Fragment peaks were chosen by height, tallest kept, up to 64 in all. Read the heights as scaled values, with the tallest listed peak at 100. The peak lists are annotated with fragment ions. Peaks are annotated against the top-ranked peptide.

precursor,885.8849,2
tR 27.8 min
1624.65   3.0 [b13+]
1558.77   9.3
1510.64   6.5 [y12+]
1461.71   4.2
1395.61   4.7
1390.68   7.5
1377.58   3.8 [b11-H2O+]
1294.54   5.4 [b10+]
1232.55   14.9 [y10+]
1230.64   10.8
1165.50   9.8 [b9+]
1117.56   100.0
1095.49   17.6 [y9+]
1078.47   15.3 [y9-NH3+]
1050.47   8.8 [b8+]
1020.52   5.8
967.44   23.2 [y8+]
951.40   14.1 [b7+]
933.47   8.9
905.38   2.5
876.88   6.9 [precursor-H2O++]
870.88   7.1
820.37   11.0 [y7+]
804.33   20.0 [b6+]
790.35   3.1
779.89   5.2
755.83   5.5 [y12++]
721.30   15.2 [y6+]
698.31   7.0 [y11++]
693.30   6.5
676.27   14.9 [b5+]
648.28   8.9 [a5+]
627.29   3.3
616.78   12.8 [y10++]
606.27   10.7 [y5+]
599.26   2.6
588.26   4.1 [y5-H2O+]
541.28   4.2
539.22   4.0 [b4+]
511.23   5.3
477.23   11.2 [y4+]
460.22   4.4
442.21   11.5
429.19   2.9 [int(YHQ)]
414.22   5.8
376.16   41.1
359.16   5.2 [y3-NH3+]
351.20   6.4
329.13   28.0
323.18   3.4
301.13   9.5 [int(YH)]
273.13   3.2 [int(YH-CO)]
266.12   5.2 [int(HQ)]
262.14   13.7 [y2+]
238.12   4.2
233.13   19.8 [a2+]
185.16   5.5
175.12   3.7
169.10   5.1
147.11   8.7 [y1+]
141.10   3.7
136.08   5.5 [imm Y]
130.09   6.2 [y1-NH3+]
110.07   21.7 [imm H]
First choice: [Delta:H(2)C(2)]-SFDYHQFVDETNDK
Posterior probability: 85%
Calculated monoisotopic mass: 1769.7533 Da | Precursor mass error: +1.1 ppm | Backbone bonds with an ion: 11 of 13 | From protein: Apolipoprotein B-100 (APOB, P04114) | Protein positions: 2429-2442 | Neutral mass: 1769.755 Da

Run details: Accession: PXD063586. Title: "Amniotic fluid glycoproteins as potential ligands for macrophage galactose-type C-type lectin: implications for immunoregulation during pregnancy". organism=Homo sapiens. Recorded for this sample: material: amniotic fluid. Digestion was done with trypsin. The experiment used Orbitrap Exploris 480 as its mass spectrometer.